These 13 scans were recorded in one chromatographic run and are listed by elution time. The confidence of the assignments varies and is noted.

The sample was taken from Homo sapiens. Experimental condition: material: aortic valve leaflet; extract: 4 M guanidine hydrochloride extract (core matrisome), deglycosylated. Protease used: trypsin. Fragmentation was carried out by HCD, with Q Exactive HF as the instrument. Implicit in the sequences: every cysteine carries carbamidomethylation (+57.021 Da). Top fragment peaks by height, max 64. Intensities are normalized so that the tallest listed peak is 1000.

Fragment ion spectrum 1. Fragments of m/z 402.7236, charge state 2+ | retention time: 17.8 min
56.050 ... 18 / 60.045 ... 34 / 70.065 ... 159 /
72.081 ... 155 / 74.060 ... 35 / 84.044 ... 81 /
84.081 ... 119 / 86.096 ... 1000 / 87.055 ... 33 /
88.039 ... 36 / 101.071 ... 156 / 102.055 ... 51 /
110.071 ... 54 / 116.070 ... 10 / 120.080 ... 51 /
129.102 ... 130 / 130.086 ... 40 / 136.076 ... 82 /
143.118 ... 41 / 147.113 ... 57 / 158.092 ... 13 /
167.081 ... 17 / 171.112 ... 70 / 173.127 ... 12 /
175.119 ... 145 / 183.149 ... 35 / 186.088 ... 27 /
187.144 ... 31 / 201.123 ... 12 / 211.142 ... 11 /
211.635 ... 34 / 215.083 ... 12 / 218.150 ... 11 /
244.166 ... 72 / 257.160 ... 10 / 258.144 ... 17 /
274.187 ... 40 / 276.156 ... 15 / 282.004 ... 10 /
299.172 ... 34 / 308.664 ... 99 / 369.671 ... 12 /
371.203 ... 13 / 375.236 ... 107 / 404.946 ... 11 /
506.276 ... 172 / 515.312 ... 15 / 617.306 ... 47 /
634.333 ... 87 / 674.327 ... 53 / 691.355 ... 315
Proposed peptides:
  LGQMTVR [99%]
Protein match: Tenascin-X (TNXB, P22105)
Residues: 2197-2203
Taxon: Homo sapiens
Observed mass: 803.433 Da
Fragment matches: 175.119 -> y1, 274.187 -> y2, 375.236 -> y3, 506.276 -> y4, 634.333 -> y5, 691.355 -> y6, 171.112 -> b2, 299.172 -> b3, 158.092 -> y1-NH3, 257.160 -> y2-NH3, 617.306 -> y5-NH3, 308.664 -> y5-H2O^2+, 674.327 -> y6-NH3, 143.118 -> a2, 173.127 -> int. TV-CO, 186.088 -> int. GQ, 201.123 -> int. TV, 72.081 -> V immonium, 74.060 -> T immonium, 84.044 -> Q-NH3 immonium, 86.096 -> L/I immonium, 101.071 -> Q immonium

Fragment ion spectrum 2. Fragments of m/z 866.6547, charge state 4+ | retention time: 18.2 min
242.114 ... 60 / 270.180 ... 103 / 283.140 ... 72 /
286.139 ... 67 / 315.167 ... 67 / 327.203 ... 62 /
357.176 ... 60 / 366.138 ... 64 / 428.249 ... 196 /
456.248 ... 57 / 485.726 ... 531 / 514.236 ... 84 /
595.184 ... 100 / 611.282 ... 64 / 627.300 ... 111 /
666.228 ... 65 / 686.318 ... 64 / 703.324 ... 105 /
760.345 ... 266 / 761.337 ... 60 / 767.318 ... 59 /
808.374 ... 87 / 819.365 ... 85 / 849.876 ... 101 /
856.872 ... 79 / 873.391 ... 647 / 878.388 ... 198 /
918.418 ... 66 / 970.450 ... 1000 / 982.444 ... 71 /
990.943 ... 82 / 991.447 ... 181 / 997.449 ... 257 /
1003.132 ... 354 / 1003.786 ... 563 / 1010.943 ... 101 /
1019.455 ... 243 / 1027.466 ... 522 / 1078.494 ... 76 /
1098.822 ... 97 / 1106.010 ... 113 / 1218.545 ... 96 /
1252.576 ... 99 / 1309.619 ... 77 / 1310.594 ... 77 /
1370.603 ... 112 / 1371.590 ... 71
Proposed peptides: no peptide assigned
Observed mass: 3462.590 Da

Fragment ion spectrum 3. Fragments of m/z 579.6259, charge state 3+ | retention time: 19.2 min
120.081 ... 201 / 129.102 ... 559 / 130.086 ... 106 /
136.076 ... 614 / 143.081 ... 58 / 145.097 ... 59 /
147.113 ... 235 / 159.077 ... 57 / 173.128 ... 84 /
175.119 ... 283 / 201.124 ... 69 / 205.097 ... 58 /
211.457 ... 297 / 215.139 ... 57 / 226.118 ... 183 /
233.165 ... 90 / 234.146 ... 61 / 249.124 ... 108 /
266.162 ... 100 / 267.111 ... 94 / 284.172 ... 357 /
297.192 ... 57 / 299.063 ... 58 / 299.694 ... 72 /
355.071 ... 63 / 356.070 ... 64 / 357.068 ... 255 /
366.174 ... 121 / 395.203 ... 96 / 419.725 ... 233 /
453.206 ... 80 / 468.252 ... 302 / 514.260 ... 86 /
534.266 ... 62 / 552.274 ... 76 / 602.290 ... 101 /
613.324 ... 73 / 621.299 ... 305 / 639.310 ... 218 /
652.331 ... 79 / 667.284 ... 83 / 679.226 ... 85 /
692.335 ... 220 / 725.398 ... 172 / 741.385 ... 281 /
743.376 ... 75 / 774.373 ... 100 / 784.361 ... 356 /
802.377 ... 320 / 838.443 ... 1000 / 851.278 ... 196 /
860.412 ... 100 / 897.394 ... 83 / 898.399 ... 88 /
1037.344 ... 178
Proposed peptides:
  IDHSVSYPPGAVTEHK [99%]
Protein match: Versican core protein (VCAN, P13611)
Residues: 1098-1113
Taxon: Homo sapiens
Observed mass: 1735.856 Da
Fragment matches: 147.113 -> y1, 284.172 -> y2, 514.260 -> y4, 613.324 -> y5, 741.385 -> y7, 838.443 -> y8, 419.725 -> y8^2+, 468.252 -> y9^2+, 366.174 -> b3, 453.206 -> b4, 552.274 -> b5, 639.310 -> b6, 802.377 -> b7, 129.102 -> y1-H2O, 130.086 -> y1-NH3, 266.162 -> y2-H2O, 395.203 -> y3-H2O, 249.124 -> y4-NH3^2+, 534.266 -> b5-H2O, 621.299 -> b6-H2O, 784.361 -> b7-H2O, 201.124 -> a2, 774.373 -> a7, 226.118 -> int. PGA, 136.076 -> Y immonium

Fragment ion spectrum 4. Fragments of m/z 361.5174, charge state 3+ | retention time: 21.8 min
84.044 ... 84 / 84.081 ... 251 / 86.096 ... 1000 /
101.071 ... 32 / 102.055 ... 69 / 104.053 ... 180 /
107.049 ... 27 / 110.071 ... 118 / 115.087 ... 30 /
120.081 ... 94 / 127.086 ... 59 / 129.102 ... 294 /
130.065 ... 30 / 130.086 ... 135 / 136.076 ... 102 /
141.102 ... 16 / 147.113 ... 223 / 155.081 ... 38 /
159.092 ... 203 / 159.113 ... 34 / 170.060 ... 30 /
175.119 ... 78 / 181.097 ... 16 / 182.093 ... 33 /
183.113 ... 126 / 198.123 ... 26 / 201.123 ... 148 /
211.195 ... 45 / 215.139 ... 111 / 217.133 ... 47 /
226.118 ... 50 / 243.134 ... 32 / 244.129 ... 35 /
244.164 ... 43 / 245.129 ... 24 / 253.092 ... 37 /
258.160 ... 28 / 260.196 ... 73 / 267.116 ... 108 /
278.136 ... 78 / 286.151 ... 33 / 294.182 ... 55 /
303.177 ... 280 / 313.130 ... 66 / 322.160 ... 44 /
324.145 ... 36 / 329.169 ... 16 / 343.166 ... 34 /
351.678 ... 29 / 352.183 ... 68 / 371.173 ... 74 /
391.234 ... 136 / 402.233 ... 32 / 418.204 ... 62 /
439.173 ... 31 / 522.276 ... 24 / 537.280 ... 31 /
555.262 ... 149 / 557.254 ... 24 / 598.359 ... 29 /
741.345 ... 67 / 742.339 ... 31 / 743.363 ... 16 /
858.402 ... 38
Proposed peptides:
  LEVWHDQR [99%]
Protein match: Soluble scavenger receptor cysteine-rich domain-containing protein SSC5D (SSC5D, A1L4H1)
Residues: 480-487
Taxon: Homo sapiens
Observed mass: 1081.530 Da
Fragment matches: 175.119 -> y1, 303.177 -> y2, 418.204 -> y3, 555.262 -> y4, 278.136 -> y4^2+, 741.345 -> y5, 371.173 -> y5^2+, 243.134 -> b2, 286.151 -> y2-NH3, 215.139 -> a2, 253.092 -> int. HD, 324.145 -> int. WH, 439.173 -> int. WHD, 84.044 -> E-H2O immonium, 86.096 -> L/I immonium, 101.071 -> Q immonium, 102.055 -> E immonium, 110.071 -> H immonium, 159.092 -> W immonium

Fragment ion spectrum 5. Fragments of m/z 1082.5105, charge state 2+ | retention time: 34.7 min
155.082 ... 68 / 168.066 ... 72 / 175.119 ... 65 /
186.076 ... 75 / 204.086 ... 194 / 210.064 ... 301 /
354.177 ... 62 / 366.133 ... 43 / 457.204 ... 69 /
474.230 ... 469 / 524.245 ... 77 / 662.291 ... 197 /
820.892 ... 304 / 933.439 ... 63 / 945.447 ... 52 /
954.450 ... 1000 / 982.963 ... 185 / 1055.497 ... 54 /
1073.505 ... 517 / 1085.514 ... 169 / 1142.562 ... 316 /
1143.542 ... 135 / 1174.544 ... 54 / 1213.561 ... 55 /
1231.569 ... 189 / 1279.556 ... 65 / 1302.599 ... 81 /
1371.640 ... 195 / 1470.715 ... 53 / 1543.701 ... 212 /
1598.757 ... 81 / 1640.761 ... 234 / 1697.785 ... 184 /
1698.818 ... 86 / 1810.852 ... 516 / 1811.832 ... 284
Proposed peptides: unidentified
Observed mass: 2163.006 Da

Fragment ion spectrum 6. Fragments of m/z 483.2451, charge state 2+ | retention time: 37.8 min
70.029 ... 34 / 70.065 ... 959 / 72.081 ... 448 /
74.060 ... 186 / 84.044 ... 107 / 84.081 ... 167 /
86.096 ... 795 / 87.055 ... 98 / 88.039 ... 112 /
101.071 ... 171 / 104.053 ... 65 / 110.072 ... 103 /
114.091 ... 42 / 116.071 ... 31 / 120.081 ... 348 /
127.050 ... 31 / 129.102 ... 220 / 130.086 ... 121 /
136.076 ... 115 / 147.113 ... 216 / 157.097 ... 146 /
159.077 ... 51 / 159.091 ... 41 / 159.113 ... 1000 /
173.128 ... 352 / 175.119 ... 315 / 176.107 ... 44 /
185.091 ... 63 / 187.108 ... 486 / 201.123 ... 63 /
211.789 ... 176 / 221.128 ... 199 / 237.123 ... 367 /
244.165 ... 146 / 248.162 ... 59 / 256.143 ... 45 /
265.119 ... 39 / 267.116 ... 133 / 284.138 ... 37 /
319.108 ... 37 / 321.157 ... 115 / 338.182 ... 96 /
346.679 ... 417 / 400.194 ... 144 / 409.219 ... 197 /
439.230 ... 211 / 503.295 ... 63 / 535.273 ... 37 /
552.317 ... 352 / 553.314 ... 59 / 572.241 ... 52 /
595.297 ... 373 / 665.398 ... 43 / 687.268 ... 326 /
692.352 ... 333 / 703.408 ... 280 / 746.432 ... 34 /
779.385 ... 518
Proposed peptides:
  SVSPWAYR [99%]
Protein match: Interleukin-17D (IL17D, Q8TAD2)
Residues: 90-97
Taxon: Homo sapiens
Observed mass: 964.476 Da
Fragment matches: 175.119 -> y1, 338.182 -> y2, 409.219 -> y3, 595.297 -> y4, 692.352 -> y5, 346.679 -> y5^2+, 779.385 -> y6, 187.108 -> b2, 321.157 -> y2-NH3, 159.113 -> a2, 157.097 -> int. SP-CO, 185.091 -> int. SP, 256.143 -> int. PW-CO, 284.138 -> int. PW, 70.065 -> P immonium, 72.081 -> V immonium, 136.076 -> Y immonium, 159.091 -> W immonium

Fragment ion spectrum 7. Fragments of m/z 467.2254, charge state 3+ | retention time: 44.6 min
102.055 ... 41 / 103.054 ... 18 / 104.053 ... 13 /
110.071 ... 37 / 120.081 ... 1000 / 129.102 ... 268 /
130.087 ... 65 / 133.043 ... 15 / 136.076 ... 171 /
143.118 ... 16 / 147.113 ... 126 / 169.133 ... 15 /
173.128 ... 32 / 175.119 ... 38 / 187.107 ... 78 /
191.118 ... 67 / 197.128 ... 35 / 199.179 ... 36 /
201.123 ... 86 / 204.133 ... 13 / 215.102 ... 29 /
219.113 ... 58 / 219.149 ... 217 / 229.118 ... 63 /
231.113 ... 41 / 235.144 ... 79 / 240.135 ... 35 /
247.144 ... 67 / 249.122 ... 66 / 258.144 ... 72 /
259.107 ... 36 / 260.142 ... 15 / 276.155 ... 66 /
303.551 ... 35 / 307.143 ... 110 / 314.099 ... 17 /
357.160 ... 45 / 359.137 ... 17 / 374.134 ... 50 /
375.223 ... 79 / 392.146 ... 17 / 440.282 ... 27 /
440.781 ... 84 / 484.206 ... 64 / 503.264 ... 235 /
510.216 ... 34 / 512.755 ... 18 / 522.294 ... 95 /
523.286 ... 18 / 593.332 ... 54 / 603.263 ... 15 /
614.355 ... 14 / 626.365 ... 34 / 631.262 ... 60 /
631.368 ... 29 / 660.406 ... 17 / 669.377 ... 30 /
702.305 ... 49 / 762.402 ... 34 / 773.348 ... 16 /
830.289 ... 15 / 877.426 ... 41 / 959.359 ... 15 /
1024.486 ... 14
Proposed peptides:
  FVEFDMKPVCK [90%]
Observed mass: 1398.654 Da
Fragment matches: 147.113 -> y1, 307.143 -> y2, 503.264 -> y4, 631.368 -> y5, 762.402 -> y6, 877.426 -> y7, 1024.486 -> y8, 512.755 -> y8^2+, 247.144 -> b2, 129.102 -> y1-H2O, 130.087 -> y1-NH3, 219.149 -> a2, 169.133 -> int. PV-CO, 197.128 -> int. PV, 201.123 -> int. VE-CO, 229.118 -> int. VE, 260.142 -> int. MK, 357.160 -> int. PVC, 374.134 -> int. EFD-H2O, 392.146 -> int. EFD, 102.055 -> E immonium, 104.053 -> M immonium, 120.081 -> F immonium, 133.043 -> C(cam) immonium

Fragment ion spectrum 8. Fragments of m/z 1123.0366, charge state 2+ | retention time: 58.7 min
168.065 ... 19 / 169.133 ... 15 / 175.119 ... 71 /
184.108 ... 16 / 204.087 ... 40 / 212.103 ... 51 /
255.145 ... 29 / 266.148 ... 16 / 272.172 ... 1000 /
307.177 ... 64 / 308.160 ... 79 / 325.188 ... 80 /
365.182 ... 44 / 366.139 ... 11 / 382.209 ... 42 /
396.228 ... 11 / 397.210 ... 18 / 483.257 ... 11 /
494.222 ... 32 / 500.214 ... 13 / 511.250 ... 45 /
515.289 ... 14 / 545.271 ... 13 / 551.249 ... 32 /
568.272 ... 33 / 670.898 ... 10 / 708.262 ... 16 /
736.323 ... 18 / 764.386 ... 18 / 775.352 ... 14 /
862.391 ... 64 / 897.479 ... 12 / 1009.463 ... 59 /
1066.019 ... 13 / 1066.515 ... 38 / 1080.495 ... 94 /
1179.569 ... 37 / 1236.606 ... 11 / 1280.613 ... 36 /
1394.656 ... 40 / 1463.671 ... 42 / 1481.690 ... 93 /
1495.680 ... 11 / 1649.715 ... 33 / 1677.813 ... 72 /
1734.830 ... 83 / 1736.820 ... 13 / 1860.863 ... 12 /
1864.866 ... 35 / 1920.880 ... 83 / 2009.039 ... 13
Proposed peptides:
  NPLGEGPVSNTVAFSTESADPR [99%]
Protein match: Target of Nesh-SH3 (ABI3BP, Q7Z7G0)
Residues: 908-929
Taxon: Homo sapiens
Observed mass: 2244.059 Da
Fragment matches: 175.119 -> y1, 272.172 -> y2, 545.271 -> y5, 775.352 -> y7, 862.391 -> y8, 1009.463 -> y9, 1080.495 -> y10, 1179.569 -> y11, 1280.613 -> y12, 1394.656 -> y13, 1481.690 -> y14, 1677.813 -> y16, 1734.830 -> y17, 1920.880 -> y19, 1066.019 -> y21^2+, 212.103 -> b2, 325.188 -> b3, 382.209 -> b4, 511.250 -> b5, 568.272 -> b6, 1066.515 -> b11, 255.145 -> y2-NH3, 1463.671 -> y14-H2O, 307.177 -> b3-H2O, 308.160 -> b3-NH3, 365.182 -> b4-NH3, 494.222 -> b5-NH3, 551.249 -> b6-NH3, 184.108 -> a2, 483.257 -> a5, 397.210 -> int. PLGE

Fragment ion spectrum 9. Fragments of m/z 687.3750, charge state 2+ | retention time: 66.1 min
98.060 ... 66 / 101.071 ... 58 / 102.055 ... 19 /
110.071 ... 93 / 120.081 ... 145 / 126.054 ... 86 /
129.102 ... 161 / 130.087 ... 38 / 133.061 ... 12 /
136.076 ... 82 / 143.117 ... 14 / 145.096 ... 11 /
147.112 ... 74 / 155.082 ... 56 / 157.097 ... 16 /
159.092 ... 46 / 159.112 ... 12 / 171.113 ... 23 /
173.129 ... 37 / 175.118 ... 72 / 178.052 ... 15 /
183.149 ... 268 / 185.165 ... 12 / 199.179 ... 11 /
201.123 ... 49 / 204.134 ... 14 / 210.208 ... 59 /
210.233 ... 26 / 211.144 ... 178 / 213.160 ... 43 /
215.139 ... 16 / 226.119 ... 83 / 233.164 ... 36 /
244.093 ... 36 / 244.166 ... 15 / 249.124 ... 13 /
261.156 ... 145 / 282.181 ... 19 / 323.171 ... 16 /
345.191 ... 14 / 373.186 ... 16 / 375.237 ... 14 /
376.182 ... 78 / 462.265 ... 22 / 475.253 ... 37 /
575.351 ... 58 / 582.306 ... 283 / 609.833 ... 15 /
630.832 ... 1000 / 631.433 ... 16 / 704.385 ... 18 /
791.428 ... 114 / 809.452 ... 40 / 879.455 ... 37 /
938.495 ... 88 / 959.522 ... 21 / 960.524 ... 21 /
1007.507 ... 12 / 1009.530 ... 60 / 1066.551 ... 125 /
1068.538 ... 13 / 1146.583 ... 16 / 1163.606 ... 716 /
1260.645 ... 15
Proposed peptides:
  IPPGAFSELSSLR [99%]
Protein match: Podocan (PODN, Q7Z5L7)
Residues: 253-265
Taxon: Homo sapiens
Observed mass: 1372.735 Da
Fragment matches: 175.118 -> y1, 375.237 -> y3, 462.265 -> y4, 575.351 -> y5, 791.428 -> y7, 938.495 -> y8, 1009.530 -> y9, 1066.551 -> y10, 1163.606 -> y11, 582.306 -> y11^2+, 1260.645 -> y12, 630.832 -> y12^2+, 211.144 -> b2, 1146.583 -> y11-NH3, 1068.538 -> b11-H2O, 183.149 -> a2, 155.082 -> int. PG, 173.129 -> int. LS-CO, 201.123 -> int. LS, 226.119 -> int. PGA, 323.171 -> int. PPGA, 373.186 -> int. PGAF, 102.055 -> E immonium, 120.081 -> F immonium

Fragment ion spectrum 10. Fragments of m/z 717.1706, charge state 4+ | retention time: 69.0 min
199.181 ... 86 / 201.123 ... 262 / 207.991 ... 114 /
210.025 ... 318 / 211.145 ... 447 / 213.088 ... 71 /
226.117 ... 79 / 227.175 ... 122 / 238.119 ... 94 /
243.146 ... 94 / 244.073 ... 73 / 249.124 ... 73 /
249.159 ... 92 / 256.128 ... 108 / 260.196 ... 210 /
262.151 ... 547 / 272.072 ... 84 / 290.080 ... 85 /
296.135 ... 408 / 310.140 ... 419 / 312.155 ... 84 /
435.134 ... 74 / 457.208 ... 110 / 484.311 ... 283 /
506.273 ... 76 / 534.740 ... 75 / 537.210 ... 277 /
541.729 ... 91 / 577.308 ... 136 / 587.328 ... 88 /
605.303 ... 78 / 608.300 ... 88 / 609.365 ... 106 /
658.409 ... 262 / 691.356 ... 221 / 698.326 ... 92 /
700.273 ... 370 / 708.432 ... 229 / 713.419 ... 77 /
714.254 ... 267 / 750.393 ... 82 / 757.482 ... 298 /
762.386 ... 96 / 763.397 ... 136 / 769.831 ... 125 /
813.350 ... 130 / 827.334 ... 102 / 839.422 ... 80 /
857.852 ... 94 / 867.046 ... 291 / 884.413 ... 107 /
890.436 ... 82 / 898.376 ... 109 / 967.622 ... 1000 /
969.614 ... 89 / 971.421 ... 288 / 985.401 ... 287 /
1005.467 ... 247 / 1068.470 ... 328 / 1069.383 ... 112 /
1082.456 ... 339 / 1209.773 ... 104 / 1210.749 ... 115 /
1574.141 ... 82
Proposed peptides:
  HGTPLANAQDKPILSLGGKPLVGLEVIK [90%]
Protein match: Fibronectin type III domain-containing protein 1 (FNDC1, Q4ZHG4)
Residues: 1414-1441
Taxon: Homo sapiens
Observed mass: 2864.653 Da
Fragment matches: 260.196 -> y2, 658.409 -> y6, 757.482 -> y7, 967.622 -> y9, 484.311 -> y9^2+, 1209.773 -> y12, 867.046 -> y17^2+, 296.135 -> b3, 506.273 -> b5, 577.308 -> b6, 691.356 -> b7, 762.386 -> b8, 890.436 -> b9, 1005.467 -> b10, 763.397 -> b15-H2O^2+, 238.119 -> int. GTP-H2O, 243.146 -> int. GGK, 256.128 -> int. GTP

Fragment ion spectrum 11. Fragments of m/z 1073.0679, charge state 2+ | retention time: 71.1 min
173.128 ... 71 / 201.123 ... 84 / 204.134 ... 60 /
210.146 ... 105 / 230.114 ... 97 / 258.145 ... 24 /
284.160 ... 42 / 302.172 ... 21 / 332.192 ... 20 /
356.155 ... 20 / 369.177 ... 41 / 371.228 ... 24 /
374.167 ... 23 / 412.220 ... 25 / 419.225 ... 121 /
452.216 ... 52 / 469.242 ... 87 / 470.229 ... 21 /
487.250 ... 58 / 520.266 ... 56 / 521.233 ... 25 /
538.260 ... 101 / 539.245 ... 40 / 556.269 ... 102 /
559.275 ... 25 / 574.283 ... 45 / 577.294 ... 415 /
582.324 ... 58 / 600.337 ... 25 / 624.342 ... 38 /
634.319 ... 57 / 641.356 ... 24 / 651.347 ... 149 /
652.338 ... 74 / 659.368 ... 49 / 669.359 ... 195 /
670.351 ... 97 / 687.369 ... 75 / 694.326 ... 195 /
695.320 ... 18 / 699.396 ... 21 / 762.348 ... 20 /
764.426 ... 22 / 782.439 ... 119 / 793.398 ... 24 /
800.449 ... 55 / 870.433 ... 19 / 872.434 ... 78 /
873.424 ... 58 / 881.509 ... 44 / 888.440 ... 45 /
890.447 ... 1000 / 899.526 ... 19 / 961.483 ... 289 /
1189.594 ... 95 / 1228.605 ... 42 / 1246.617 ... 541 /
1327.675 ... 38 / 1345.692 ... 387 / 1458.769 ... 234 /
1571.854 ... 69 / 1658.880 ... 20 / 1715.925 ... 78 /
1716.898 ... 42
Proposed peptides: unknown
Observed mass: 2144.121 Da

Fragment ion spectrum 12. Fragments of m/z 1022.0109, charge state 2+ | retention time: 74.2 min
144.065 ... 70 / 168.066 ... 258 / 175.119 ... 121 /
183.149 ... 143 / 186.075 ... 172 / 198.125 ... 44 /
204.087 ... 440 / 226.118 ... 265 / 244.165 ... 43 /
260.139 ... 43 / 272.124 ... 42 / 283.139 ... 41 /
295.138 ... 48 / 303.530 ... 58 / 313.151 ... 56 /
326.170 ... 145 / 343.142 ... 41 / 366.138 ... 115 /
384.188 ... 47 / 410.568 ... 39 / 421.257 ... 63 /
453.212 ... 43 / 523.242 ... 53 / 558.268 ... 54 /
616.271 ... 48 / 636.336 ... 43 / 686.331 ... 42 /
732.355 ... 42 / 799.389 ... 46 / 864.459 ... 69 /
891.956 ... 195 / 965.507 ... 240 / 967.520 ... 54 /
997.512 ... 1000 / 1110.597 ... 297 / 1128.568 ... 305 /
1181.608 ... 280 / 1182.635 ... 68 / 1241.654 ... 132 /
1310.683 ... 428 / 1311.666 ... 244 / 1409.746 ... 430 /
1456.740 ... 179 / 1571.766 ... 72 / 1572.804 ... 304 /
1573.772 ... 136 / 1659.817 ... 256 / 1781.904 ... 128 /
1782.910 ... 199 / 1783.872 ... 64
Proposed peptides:
  TGPQSYVEALPTIQGYYR [99%]
Protein match: Fibronectin type III domain-containing protein 1 (FNDC1, Q4ZHG4)
Residues: 1843-1860
Taxon: Homo sapiens
Observed mass: 2042.007 Da
Fragment matches: 175.119 -> y1, 558.268 -> y4, 686.331 -> y5, 997.512 -> y8, 1110.597 -> y9, 1310.683 -> y11, 1409.746 -> y12, 1572.804 -> y13, 384.188 -> b4, 453.212 -> b5-H2O, 616.271 -> b6-H2O, 283.139 -> int. GPQ, 313.151 -> int. PQS

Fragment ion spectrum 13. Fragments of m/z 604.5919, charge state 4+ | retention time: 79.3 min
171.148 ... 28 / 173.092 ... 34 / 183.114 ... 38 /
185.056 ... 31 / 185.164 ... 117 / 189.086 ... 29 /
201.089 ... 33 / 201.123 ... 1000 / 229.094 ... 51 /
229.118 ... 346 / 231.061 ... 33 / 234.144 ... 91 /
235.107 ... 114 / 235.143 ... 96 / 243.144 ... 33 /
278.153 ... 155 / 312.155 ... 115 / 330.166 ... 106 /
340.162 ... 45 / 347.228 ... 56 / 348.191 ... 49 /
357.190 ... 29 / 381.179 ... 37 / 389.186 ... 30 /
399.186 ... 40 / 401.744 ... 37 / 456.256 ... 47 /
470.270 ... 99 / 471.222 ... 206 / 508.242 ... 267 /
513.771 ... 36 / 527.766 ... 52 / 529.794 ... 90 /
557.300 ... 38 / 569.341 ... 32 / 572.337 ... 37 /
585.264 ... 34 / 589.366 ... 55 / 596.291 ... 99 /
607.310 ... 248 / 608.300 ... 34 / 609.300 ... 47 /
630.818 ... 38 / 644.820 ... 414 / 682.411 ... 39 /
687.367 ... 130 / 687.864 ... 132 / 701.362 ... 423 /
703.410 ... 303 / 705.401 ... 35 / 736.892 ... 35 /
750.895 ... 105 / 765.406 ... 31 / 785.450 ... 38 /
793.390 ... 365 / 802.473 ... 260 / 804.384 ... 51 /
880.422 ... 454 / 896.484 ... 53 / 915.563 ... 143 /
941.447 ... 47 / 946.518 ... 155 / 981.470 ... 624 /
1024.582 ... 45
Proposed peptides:
  DDFKGLQHLYALVLVNNKISK [99%]
Protein match: Biglycan (BGN, P21810)
Residues: 108-128
Taxon: Homo sapiens
Observed mass: 2414.338 Da
Fragment matches: 234.144 -> y2, 347.228 -> y3, 589.366 -> y5, 703.410 -> y6, 235.143 -> y6^3+, 802.473 -> y7, 401.744 -> y7^2+, 915.563 -> y8, 231.061 -> b2, 804.384 -> b7, 941.447 -> b8, 471.222 -> b8^2+, 527.766 -> b9^2+, 609.300 -> b10^2+, 644.820 -> b11^2+, 701.362 -> b12^2+, 750.895 -> b13^2+, 572.337 -> y5-NH3, 785.450 -> y7-NH3, 348.191 -> int. LYA, 357.190 -> int. NNK, 456.256 -> int. VNNK, 470.270 -> int. NNKI
Probably co-isolated: DLTSWVTEMK, charge 2, m/z 605.29; its peaks: 229.118 -> b2, 278.153 -> y2, 330.166 -> b3, 508.242 -> y4, 607.310 -> y5, 793.390 -> y6, 880.422 -> y7, 981.470 -> y8